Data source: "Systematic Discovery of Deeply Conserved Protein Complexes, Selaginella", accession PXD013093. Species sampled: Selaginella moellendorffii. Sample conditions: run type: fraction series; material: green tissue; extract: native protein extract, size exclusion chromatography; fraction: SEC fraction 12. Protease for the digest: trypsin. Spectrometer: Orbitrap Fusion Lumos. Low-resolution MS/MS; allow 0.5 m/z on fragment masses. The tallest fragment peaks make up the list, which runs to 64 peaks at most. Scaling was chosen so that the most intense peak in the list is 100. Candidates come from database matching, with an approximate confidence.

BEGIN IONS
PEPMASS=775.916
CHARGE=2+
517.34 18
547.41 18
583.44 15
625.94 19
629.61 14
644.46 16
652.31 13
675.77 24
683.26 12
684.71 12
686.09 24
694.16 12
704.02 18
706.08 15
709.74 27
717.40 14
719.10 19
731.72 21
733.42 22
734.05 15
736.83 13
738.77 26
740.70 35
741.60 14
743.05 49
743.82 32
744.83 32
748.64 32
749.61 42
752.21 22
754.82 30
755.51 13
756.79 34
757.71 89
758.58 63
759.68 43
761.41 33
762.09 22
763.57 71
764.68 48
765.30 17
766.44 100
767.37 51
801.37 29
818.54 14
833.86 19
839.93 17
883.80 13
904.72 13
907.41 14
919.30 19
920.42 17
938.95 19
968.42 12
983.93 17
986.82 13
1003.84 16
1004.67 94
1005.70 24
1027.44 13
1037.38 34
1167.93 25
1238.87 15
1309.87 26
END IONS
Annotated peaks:
1004.67 → y9+
1167.93 → y10+ +Y
1238.87 → y11+ +A
1309.87 → y12+ +A
547.41 → b5+
644.46 → b6+ +P
818.54 → y7-H2O+
1005.70 → y9+ isotope
Peptide matches:
#1 KLAAYPATWVESSK | 90%
Chemical formula: C72H111N17O21; Neutral mass: 1549.817 Da; Residues the ladder does not order: K1-L2, A7-K14